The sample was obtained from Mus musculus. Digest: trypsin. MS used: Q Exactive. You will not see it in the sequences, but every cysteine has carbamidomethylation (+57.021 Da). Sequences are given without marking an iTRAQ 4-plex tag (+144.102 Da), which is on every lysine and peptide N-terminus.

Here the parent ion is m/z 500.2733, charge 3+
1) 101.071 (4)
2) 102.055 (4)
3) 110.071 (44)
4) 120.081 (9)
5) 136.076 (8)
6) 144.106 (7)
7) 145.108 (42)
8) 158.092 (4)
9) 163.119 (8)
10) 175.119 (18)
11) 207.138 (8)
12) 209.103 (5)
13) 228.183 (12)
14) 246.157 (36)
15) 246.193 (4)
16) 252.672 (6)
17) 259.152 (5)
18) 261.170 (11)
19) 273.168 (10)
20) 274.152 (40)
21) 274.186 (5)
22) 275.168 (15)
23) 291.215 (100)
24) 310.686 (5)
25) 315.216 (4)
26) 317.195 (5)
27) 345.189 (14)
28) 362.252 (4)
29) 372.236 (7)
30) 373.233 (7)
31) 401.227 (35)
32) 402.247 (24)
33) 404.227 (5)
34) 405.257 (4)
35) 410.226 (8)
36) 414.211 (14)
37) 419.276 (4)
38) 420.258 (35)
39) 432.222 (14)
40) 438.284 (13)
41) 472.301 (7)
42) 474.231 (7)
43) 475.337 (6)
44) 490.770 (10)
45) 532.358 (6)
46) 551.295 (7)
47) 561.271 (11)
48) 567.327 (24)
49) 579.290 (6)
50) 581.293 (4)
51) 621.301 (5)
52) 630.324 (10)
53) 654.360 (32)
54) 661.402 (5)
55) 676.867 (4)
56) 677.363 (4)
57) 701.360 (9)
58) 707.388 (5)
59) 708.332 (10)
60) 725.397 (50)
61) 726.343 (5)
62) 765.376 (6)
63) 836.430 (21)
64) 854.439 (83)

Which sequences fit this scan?
NIEEAHEIQK (99%)

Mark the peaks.
291.215 is y1 | 419.276 is y2 | 532.358 is y3 | 661.402 is y4 | 259.152 is b1 | 372.236 is b2 | 630.324 is b4 | 701.360 is b5 | 274.186 is y1-NH3 | 402.247 is y2-NH3 | 490.770 is y7-H2O++ | 101.071 is immonium Q | 102.055 is immonium E | 110.071 is immonium H | 145.108 is whole tag

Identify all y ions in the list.
y1, y2, y3 and y4.

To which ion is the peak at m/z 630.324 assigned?
m/z 630.324: b4, the first 4 residues (NIEE), charge 1+.

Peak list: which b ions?
b1, b2, b4 and b5.